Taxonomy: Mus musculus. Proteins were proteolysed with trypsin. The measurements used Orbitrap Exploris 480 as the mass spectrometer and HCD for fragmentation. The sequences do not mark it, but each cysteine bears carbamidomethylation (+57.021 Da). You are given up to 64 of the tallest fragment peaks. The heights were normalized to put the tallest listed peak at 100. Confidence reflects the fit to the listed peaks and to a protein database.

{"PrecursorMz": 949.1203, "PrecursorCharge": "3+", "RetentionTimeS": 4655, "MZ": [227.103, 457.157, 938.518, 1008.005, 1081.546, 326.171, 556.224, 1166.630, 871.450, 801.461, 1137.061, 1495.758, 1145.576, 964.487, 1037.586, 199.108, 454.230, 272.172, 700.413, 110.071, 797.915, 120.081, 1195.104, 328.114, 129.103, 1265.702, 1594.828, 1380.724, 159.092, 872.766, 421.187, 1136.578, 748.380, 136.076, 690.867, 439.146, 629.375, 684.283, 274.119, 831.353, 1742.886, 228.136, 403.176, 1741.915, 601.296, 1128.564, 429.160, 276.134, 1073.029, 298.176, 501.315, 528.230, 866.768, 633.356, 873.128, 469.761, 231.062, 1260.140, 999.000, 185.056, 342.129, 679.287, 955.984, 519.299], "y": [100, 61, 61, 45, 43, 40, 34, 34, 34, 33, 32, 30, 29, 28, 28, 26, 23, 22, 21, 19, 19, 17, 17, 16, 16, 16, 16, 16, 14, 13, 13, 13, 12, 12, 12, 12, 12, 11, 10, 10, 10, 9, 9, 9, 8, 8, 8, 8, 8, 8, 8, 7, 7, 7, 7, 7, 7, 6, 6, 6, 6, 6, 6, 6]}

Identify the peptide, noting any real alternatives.
DDPEVQFSWFVDDVEVHTAQTKPR
Confidence in the match: 99%

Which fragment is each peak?
110.071 is imm(H); 120.081 is imm(F); 159.092 is imm(W); 199.108 is int PE-28; 227.103 is int PE; 228.136 is int VQ; 231.062 is b2; 272.172 is y2; 274.119 is int SW; 276.134 is int QF; 326.171 is int PEV; 328.114 is b3; 342.129 is int DPE; 403.176 is int FSW-18; 421.187 is int FSW; 429.160 is a4; 439.146 is b4-18; 454.230 is int PEVQ; 457.157 is b4; 469.761 is y8^2; 501.315 is y4; 519.299 is y9^2; 528.230 is a5; 556.224 is b5; 601.296 is int PEVQF; 629.375 is y5; 633.356 is y11^2; 684.283 is b6; 690.867 is y12^2; 700.413 is y6; 748.380 is y13^2; 797.915 is y14^2; 801.461 is y7; 831.353 is b7; 871.450 is y15^2; 938.518 is y8; 955.984 is y16-17^2; 964.487 is y16^2; 999.000 is y17-18^2; 1008.005 is y17^2; 1037.586 is y9; 1073.029 is y18-17^2; 1081.546 is y18^2; 1137.061 is y19-17^2; 1145.576 is y19^2; 1166.630 is y10; 1195.104 is y20^2; 1265.702 is y11; 1380.724 is y12; 1495.758 is y13; 1594.828 is y14

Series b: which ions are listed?
b2, b3, b4, b5, b6 and b7.

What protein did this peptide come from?
Igh protein (Igh, I6L985), residues 291 to 314; it is shared, with other genes numbering 1.

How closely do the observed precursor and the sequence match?
The expected m/z is 949.1191, making the error +1.3 ppm.